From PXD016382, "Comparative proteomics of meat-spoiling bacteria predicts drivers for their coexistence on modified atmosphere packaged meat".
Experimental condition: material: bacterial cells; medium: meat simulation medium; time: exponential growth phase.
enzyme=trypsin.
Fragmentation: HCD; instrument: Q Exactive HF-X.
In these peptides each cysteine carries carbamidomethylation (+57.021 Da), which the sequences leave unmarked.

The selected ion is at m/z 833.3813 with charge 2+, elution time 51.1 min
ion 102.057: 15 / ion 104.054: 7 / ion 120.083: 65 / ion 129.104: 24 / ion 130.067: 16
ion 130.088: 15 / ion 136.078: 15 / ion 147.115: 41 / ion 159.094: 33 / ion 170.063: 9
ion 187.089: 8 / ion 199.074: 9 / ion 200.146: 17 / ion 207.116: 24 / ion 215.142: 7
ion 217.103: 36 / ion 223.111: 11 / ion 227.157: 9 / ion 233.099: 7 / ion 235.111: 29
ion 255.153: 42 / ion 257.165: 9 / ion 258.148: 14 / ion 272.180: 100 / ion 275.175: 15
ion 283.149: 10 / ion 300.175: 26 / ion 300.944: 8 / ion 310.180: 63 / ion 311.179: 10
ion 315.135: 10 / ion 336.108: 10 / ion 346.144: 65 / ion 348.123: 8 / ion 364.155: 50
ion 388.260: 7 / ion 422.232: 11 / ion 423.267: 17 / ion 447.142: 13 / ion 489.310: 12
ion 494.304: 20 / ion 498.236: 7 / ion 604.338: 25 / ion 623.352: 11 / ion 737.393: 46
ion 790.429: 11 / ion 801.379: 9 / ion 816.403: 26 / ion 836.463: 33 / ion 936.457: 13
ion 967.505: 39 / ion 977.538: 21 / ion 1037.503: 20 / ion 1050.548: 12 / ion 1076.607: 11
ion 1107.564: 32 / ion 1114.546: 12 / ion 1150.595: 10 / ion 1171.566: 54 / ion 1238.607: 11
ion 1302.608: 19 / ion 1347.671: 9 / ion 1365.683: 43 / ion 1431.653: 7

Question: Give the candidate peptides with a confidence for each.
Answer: FSEMGM[Oxidation]MVNEAIYK (secure)

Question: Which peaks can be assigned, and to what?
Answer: 102.057 -> immonium E; 104.054 -> immonium M; 120.083 -> immonium F; 129.104 -> y1-H2O; 130.088 -> y1-NH3; 136.078 -> immonium Y; 147.115 -> y1; 207.116 -> a2; 217.103 -> b2-H2O; 235.111 -> b2; 310.180 -> y2; 315.135 -> internal NEA; 336.108 -> internal MGM[Oxidation]; 346.144 -> b3-H2O; 364.155 -> b3; 423.267 -> y3; 494.304 -> y4; 623.352 -> y5; 737.393 -> y6; 801.379 -> parent-CH4SO++; 836.463 -> y7; 967.505 -> y8; 1050.548 -> y9-CH4SO; 1107.564 -> y10-CH4SO; 1114.546 -> y9; 1171.566 -> y10; 1238.607 -> y11-CH4SO; 1302.608 -> y11; 1431.653 -> y12

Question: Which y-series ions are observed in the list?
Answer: y1, y2, y3, y4, y5, y6, y7, y8, y9, y10, y11 and y12.

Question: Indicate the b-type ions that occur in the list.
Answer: b2 and b3.

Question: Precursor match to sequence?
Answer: Calculation gives m/z 833.3697, hence an error of +13.9 ppm.